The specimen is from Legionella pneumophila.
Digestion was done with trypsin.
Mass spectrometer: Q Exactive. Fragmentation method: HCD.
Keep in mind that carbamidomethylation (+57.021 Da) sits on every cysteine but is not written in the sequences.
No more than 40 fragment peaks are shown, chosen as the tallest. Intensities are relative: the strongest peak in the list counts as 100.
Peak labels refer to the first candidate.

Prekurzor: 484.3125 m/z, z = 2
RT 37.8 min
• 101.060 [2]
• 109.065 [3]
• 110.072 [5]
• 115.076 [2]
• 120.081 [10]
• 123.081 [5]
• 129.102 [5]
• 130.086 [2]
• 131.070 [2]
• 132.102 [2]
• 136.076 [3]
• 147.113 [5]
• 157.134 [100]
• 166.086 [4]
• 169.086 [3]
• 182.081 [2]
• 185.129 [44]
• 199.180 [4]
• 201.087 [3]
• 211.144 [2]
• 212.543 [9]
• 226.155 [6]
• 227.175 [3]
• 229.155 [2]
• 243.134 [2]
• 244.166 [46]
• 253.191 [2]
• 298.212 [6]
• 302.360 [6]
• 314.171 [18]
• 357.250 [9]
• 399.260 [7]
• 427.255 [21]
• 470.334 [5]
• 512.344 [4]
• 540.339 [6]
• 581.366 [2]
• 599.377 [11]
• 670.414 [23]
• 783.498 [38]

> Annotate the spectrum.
[(147.113, "y1"), (244.166, "y2"), (357.250, "y3"), (470.334, "y4"), (599.377, "y5"), (670.414, "y6"), (783.498, "y7"), (185.129, "b2"), (298.212, "b3"), (129.102, "y1-H2O"), (130.086, "y1-NH3"), (226.155, "y2-H2O"), (581.366, "y5-H2O"), (157.134, "a2"), (199.180, "int. IL-CO"), (201.087, "int. AE"), (211.144, "int. LP"), (227.175, "int. IL"), (243.134, "int. EI"), (314.171, "int. LAE"), (427.255, "int. ILAE")]

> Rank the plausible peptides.
AILAEILPK (firm)

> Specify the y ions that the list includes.
y1, y2, y3, y4, y5, y6 and y7.

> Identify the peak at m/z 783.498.
That peak, m/z 783.498, is y7: the last 7 residues (LAEILPK), charge 1+.

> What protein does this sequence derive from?
DNA-directed RNA polymerase subunit beta' (rpoC, Q5ZYP9), residues 571 to 579.